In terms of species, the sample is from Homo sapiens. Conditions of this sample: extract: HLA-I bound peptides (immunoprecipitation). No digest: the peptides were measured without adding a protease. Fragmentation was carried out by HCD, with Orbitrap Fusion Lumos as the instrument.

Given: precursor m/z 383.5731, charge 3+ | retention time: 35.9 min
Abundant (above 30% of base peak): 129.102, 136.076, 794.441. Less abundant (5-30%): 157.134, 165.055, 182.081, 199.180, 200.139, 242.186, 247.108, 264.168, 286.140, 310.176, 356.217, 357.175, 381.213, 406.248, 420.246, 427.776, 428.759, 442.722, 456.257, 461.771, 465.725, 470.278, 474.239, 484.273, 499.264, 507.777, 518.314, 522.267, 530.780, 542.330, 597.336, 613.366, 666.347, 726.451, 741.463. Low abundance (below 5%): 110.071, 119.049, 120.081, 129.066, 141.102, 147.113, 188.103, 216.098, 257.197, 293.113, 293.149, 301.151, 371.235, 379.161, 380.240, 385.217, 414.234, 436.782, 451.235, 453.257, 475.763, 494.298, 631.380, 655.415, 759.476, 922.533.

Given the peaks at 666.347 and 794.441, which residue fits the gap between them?
The peaks are 128.094 apart, matching lysine (K) with residue mass 128.095.

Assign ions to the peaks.
136.076 (Imm-Y); 182.081 (y1); 199.180 (a2); 242.186 (b4++); 286.140 (int(GDI)); 293.149 (y2-NH3); 301.151 (int(KGD)); 310.176 (y2); 357.175 (int(GDIA)); 381.213 (y3); 414.234 (int(KGDI)); 453.257 (y8-NH3++); 461.771 (y8++); 494.298 (y4); 518.314 (y9++); 655.415 (b6); 666.347 (y6); 794.441 (y7); 922.533 (y8)

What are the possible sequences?
ILKKGDIAKY
Match confidence: 99%

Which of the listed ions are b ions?
b4 and b6.

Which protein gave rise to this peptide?
Espin (ESPN, B1AK53), residues 845 to 854.